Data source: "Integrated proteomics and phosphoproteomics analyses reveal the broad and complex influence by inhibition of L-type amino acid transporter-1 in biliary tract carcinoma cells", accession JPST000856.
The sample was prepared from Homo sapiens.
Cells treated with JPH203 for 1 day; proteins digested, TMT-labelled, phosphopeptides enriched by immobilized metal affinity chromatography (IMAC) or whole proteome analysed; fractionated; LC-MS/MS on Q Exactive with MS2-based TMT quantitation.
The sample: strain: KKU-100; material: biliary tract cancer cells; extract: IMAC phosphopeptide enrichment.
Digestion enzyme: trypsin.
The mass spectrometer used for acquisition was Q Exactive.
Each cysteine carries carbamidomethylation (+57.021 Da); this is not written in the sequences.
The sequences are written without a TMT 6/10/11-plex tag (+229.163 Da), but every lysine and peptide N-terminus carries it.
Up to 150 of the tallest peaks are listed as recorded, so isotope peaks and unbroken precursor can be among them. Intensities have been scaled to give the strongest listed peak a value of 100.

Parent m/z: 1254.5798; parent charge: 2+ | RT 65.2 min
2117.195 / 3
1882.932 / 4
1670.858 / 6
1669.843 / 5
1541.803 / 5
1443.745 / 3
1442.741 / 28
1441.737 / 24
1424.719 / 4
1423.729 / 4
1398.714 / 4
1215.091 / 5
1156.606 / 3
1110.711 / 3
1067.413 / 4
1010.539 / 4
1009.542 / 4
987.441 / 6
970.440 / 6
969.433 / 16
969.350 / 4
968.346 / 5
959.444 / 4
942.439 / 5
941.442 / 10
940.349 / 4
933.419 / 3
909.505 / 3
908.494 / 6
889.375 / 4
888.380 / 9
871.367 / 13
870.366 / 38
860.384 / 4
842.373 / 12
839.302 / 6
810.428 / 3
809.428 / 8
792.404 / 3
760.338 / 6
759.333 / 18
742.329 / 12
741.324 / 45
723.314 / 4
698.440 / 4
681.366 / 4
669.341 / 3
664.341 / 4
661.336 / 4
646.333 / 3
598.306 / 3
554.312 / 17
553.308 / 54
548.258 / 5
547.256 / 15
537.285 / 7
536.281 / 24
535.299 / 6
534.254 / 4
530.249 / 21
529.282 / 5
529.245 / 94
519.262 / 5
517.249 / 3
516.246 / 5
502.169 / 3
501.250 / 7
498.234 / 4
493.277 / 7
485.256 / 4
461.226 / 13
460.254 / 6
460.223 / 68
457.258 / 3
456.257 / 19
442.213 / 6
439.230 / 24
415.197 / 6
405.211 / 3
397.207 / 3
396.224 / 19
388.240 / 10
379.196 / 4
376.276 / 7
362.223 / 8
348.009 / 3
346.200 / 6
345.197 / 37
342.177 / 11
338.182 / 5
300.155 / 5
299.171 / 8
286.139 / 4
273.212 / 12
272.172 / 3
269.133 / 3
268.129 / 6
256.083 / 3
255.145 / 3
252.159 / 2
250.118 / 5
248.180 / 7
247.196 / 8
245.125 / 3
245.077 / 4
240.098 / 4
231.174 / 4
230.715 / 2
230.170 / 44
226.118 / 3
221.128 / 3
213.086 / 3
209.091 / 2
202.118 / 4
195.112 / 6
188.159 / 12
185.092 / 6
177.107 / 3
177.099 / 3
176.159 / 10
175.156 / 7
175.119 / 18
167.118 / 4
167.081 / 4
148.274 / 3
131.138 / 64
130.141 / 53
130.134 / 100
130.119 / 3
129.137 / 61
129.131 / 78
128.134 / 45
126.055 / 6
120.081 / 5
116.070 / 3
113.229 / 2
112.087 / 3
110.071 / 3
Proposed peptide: DDS[Phospho]PDEVPSTFTVQQPPPSR (high, 99%)
Mods: phosphorylation on S3 | Chemical formula: C102[13C]4H164N26[15N]O41P | Error: +1.2 ppm | Explained intensity: 75% | Cleavages seen: 13 of 19
Matched peaks: 112.087: imm. R-NH3 | 120.081: imm. F | 128.134: reporter ion | 129.131: reporter ion | 129.137: reporter ion | 130.134: reporter ion | 130.141: reporter ion | 131.138: reporter ion | 167.081: int PS-H2O | 167.118: int PP-CO | 175.119: y1 | 185.092: int PS | 195.112: int PP | 213.086: int PD | 226.118: int QP | 230.170: cleaved tag | 231.174: cleaved tag M+1 | 245.077: int DE | 245.125: y2-NH3 | 268.129: int PST-H2O | 286.139: int PST | 342.177: y3-NH3 | 345.197: b1 | 346.200: b1 M+1 | 379.196: int PPPS | 439.230: y4-NH3 | 442.213: b2-H2O | 456.257: y4 | 457.258: y4 M+1 | 460.223: b2 | 461.226: b2 M+1 | 529.245: b3-H3PO4 | 530.249: b3-H3PO4 M+1 | 534.254: int PSTFT | 535.299: y5-H2O | 536.281: y5-NH3 | 537.285: y5-NH3 M+1 | 553.308: y5 | 554.312: y5 M+1 | 664.341: y6-NH3 | 681.366: y6 | 741.324: b5-H3PO4 | 742.329: b5-H3PO4 M+1 | 792.404: y7-NH3 | 809.428: y7 | 810.428: y7 M+1 | 839.302: b5 | 870.366: b6-H3PO4 | 871.367: b6-H3PO4 M+1 | 908.494: y8 | 909.505: y8 M+1 | 940.349: a6 | 968.346: b6 | 969.350: b6 M+1 | 969.433: b7-H3PO4 | 970.440: b7-H3PO4 M+1 | 1009.542: y9 | 1010.539: y9 M+1 | 1067.413: b7 | 1156.606: y10 | 1423.729: y13-H2O | 1441.737: y13 | 1442.741: y13 M+1 | 1443.745: y13 M+2 | 1669.843: y15 | 1670.858: y15 M+1